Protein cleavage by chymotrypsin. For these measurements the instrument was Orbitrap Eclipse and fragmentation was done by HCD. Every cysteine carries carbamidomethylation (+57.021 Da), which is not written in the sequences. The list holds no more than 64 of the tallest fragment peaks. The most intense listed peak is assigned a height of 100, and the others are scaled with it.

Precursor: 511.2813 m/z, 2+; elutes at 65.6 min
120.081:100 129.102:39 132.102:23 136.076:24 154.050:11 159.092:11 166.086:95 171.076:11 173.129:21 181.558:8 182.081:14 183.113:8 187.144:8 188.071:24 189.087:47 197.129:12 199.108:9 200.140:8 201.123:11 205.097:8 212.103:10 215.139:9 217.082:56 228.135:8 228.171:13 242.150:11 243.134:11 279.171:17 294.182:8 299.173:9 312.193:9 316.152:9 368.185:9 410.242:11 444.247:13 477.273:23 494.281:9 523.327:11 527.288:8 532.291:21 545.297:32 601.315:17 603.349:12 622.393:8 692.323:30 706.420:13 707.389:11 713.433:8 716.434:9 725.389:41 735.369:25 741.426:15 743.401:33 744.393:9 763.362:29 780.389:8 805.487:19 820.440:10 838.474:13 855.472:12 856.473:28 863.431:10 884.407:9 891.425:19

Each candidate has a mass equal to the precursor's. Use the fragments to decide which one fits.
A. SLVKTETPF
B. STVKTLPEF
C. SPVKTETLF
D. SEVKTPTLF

Answer: D
Matched b and y ions per candidate: 3 for A, 3 for B, 4 for C and 11 for D.

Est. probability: 0.99
Fragment assignments:
120.081  immonium F
166.086  y1
217.082  b2
189.087  a2
725.389  b7-18
743.401  b7
545.297  b5
856.473  b8
477.273  y4
805.487  y7
279.171  y2
228.171  internal-VK
838.474  b8-18
444.247  b4
706.420  y6
197.129  internal-TL-18
199.108  internal-TP
312.193  internal-PTL
215.139  internal-TL
316.152  b3
527.288  b5-18
187.144  internal-TL-28
294.182  internal-PTL-18